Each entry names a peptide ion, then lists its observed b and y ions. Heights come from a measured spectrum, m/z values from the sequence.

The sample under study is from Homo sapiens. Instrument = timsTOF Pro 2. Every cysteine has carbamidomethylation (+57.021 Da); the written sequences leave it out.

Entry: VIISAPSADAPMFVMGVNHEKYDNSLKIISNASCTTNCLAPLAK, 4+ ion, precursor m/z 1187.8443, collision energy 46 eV
326.244  36 [b3]
413.276  42 [b4]
428.287  79 [y4]
484.313  100 [b5]
499.324  91 [y5]
987.529  73 [y9]
1514.767  44 [b28^2]

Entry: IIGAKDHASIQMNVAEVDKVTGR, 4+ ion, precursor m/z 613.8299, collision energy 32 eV
227.175  21 [b2]
232.140  19 [y2]
280.679  26 [y5^2]
284.197  20 [b3]
333.188  31 [y3]
338.193  12 [y6^2]
368.211  26 [b7^2]
387.727  26 [y7^2]
403.730  21 [b8^2]
432.257  96 [y4]
447.246  30 [b9^2]
452.248  39 [y8^2]
483.329  5 [b5]
487.767  35 [y9^2]
503.788  35 [b10^2]
537.301  32 [y10^2]
560.352  100 [y5]
567.817  35 [b11^2]
594.323  61 [y11^2]
598.356  25 [b6]
633.337  24 [b12^2]
659.843  25 [y12^2]
675.378  98 [y6]
690.359  11 [b13^2]
723.872  20 [y13^2]
735.415  6 [b7]
739.893  6 [b14^2]
774.447  97 [y7]
775.411  23 [b15^2]
780.414  39 [y14^2]
806.452  25 [b8]
823.930  4 [y15^2]
839.933  18 [b16^2]
859.449  21 [y16^2]
893.484  33 [b9]
903.489  70 [y8]
927.978  28 [y17^2]
974.527  20 [y9]
985.492  19 [y18^2]
1073.595  17 [y10]
1134.627  18 [b11]
1187.638  34 [y11]
1265.667  9 [b12]
1318.678  38 [y12]
1379.710  12 [b13]
1446.737  4 [y13]

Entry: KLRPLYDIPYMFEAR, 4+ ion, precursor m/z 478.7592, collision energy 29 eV
246.156  99 [y2]
304.716  67 [b5^2]
375.199  45 [y3]
386.247  50 [b6^2]
443.761  100 [b7^2]
495.340  23 [b4]
500.303  23 [b8^2]
522.267  46 [y4]
548.829  30 [b9^2]
608.424  10 [b5]
653.308  89 [y5]
771.488  11 [b6]
816.371  21 [y6]
886.515  50 [b7]
999.599  40 [b8]

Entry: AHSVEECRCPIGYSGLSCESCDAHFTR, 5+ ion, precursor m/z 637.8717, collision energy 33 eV
209.103  14 [b2]
276.167  48 [y2]
423.235  14 [y3]
453.698  83 [y7^2]
485.214  65 [b8^2]
497.214  48 [y8^2]
524.246  14 [b5]
560.294  86 [y4]
561.735  37 [y9^2]
565.229  69 [b9^2]
613.756  12 [b10^2]
631.331  37 [y5]
641.751  100 [y10^2]
653.289  26 [b6]
685.267  37 [y11^2]
698.808  15 [b12^2]
746.358  19 [y6]
780.340  16 [b13^2]
813.835  53 [y14^2]
969.421  14 [b8]
993.421  38 [y8]
1122.463  28 [y9]
1129.451  60 [b9]
1282.494  30 [y10]

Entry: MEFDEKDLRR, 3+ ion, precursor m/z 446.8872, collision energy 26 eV
222.656  36 [y3^2]
261.090  44 [b2]
280.169  25 [y4^2]
344.217  51 [y5^2]
408.738  65 [y6^2]
444.304  28 [y3]
466.251  33 [y7^2]
539.786  96 [y8^2]
559.331  23 [y4]
604.307  100 [y9^2]
687.426  9 [y5]
931.496  7 [y7]

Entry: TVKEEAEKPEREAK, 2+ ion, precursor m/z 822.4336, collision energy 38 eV
347.193  48 [y3]
458.261  47 [b4]
503.294  53 [y4]
587.304  34 [b5]
658.341  100 [b6]
729.389  17 [y6]
857.484  48 [y7]
915.478  17 [b8]
986.527  53 [y8]
1057.564  17 [y9]
1186.606  88 [y10]
1315.649  88 [y11]
1443.744  90 [y12]

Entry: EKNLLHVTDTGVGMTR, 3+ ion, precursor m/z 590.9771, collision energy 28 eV
258.145  36 [b2]
368.211  65 [b6^2]
372.188  31 [b3]
407.207  70 [y3]
417.745  37 [b7^2]
464.229  89 [y4]
468.269  55 [b8^2]
469.224  46 [y9^2]
485.272  8 [b4]
518.758  18 [y10^2]
525.783  18 [b9^2]
563.297  42 [y5]
587.288  9 [y11^2]
598.356  50 [b5]
604.817  23 [b11^2]
620.318  100 [y6]
643.830  37 [y12^2]
654.351  82 [b12^2]
700.372  26 [y13^2]
721.366  47 [y7]
735.415  21 [b6]
757.393  56 [y14^2]
798.906  68 [b15^2]
834.483  58 [b7]
836.393  52 [y8]
937.441  24 [y9]
1036.509  46 [y10]
1050.558  16 [b9]
1173.568  41 [y11]
1286.652  30 [y12]
1399.736  21 [y13]

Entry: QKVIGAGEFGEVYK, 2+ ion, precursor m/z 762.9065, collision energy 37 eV
257.161  58 [b2]
310.176  48 [y2]
356.229  100 [b3]
409.245  31 [y3]
469.313  77 [b4]
526.335  57 [b5]
538.287  36 [y4]
595.309  65 [y5]
742.377  57 [y6]
871.420  59 [y7]
928.441  48 [y8]
999.478  28 [y9]
1056.500  53 [y10]
1169.584  88 [y11]
1215.637  53 [b12]
1268.652  78 [y12]
1378.700  15 [b13]

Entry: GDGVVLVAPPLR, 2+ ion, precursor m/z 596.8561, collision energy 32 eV
288.203  14 [y2]
329.146  33 [b4]
385.256  18 [y3]
428.214  43 [b5]
482.309  53 [y4]
541.298  43 [b6]
553.346  88 [y5]
640.366  36 [b7]
652.414  100 [y6]
711.404  8 [b8]
765.498  84 [y7]
864.567  46 [y8]
905.509  8 [b10]